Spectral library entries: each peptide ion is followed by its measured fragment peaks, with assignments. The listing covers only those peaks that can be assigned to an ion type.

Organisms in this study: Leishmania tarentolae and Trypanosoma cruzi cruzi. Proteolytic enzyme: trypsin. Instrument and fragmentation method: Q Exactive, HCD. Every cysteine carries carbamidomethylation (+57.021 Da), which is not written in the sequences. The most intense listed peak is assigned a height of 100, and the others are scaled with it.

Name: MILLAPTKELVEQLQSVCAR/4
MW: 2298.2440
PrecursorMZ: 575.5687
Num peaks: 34
159.112 7 int SV-28
175.119 18 y1
187.107 5 int SV
199.108 5 int PT
199.180 29 int IL-28
217.137 98 a2
227.175 29 int IL
229.116 5 int VE
240.097 11 int EQ-18
242.149 8 int QL
245.132 50 b2
246.156 10 y2
258.108 10 int EQ
298.211 8 int LLA
327.201 6 int PTK
358.215 31 b3
371.193 4 int EQL
389.161 10 y3-17
406.186 37 y3
443.307 5 a4
471.294 5 b4
472.249 9 y8-18(2+)
505.253 20 y4
542.337 7 b5
592.286 100 y5
668.395 14 int PTKELV
702.341 7 y6-18
703.323 17 y6-17
720.346 56 y6
833.428 18 y7
997.563 10 b9
1110.652 12 b10
1209.728 6 b11
1338.762 4 b12
Estimated confidence: 99%

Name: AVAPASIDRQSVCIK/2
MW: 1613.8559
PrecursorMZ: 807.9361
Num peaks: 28
129.102 21 y1-18
130.086 32 y1-17
133.043 16 imm. C(cam)
141.102 12 int AP-28
143.118 54 a2
147.113 43 y1
169.097 12 int AP
171.113 100 b2
240.133 7 int APA
242.150 28 b3
246.127 12 int CI-28
256.130 7 int PAS
260.197 29 y2
274.123 5 int CI
339.203 5 b4
420.229 33 y3
484.240 11 int PASID
519.294 6 y4
687.363 29 y12(2+)
722.883 14 y13(2+)
890.489 17 y7
1005.516 12 y8
1195.639 20 b12
1205.626 13 y10
1276.678 8 y11
1355.682 16 b13
1373.728 44 y12
1444.772 10 y13
Estimated confidence: 99%

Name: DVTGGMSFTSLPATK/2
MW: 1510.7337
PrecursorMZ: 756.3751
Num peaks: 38
104.053 6 imm. M
120.081 3 imm. F
129.102 8 y1-18
130.086 3 y1-17
131.082 4 int TG-28
147.113 6 y1
159.076 8 int TG
169.097 5 int PA
187.108 81 a2
215.102 39 b2
216.098 25 int TGG
230.150 4 y2-18
248.161 15 y2
270.144 11 int PAT
298.140 5 b3-18
316.149 9 b3
318.145 3 int SFT-18
319.198 6 y3
336.155 2 int SFT
347.138 4 int TGGM
355.161 4 b4-18
398.240 5 y4-18
402.195 4 a5
412.182 3 b5-18
416.250 100 y4
430.197 8 b5
529.337 8 y5
543.226 2 b6-18
561.226 2 b6
616.369 13 y6
648.263 3 b7
717.413 25 y7
864.490 15 y8
951.514 32 y9
1082.554 10 y10
1139.577 10 y11
1196.591 17 y12
1297.650 11 y13
Estimated confidence: 99%